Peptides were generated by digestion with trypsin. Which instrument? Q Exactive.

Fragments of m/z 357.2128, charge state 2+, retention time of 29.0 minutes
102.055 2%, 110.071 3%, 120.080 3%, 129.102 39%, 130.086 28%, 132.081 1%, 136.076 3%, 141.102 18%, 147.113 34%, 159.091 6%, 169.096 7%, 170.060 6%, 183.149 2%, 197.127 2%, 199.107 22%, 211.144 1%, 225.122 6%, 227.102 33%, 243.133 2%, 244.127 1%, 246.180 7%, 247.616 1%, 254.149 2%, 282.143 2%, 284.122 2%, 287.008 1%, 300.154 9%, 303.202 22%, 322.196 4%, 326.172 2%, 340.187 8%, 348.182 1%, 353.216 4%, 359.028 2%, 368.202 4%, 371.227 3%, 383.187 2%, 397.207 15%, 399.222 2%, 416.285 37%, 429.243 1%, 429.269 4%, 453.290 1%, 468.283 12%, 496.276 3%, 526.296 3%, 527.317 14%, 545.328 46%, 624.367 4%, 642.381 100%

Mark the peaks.
147.11,y1
246.18,y2
303.20,y3
416.29,y4
545.33,y5
642.38,y6
169.10,b2
129.10,y1-H2O
130.09,y1-NH3
527.32,y5-H2O
624.37,y6-H2O
141.10,a2
199.11,internal PE-CO
225.12,internal EL-H2O
227.10,internal PE
243.13,internal EL
282.14,internal ELG-H2O
300.15,internal ELG
340.19,internal PEL
397.21,internal PELG
399.22,internal ELGV
496.28,internal PELGV
102.06,immonium E

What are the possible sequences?
APELGVK
Match probability: 99%